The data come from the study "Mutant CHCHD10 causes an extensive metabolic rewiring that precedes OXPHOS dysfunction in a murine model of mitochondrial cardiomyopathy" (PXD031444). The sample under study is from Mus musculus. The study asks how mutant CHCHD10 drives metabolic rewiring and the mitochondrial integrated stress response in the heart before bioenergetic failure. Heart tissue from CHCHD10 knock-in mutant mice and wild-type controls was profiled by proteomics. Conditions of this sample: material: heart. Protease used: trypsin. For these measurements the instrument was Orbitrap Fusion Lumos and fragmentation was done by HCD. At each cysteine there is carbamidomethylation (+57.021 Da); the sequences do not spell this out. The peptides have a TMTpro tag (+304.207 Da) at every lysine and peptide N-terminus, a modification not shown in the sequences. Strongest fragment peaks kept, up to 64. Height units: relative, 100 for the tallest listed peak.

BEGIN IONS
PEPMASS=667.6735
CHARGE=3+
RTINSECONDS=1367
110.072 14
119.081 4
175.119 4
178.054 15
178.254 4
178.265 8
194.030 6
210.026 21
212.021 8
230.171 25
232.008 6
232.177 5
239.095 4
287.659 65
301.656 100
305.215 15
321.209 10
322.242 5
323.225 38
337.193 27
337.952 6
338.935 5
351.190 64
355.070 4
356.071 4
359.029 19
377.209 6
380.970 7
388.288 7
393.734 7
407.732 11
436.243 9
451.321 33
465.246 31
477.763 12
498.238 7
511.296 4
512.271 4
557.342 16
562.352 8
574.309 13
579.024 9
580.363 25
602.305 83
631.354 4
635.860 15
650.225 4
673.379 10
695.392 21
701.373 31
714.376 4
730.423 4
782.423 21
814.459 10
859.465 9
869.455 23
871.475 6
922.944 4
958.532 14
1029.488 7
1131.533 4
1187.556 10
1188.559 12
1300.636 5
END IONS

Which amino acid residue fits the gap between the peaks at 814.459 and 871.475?
A gap of 57.016 fits glycine (G), residue mass 57.021.

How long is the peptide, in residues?
12 residues in total.

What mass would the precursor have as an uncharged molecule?
Take the m/z, subtract 1.00728, multiply what remains by 3, and you get 1999.999 Da.

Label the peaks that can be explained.
451.321 y1, 580.363 y2, 695.392 y3, 782.423 y4, 869.455 y5, 1029.488 y6, 1187.556 y8, 1300.636 y9, 465.246 b1, 602.305 b2, 301.656 b2^2+, 701.373 b3, 351.190 b3^2+, 814.459 b4, 407.732 b4^2+, 871.475 b5, 436.243 b5^2+, 562.352 y2-H2O, 477.763 b6-H2O^2+, 574.309 a2, 673.379 a3, 110.072 immonium H, 305.215 intact tag, 1188.559 y8 isotope

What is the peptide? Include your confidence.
{"CHVIGTCSSDEK": "almost certain, 99%"}

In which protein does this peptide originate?
Prostaglandin reductase-3 (Ptgr3, Q8BGC4), residues 198 to 209.

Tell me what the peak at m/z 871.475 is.
The m/z 871.475 peak is b5, meaning the first 5 residues (CHVIG), charge 1+.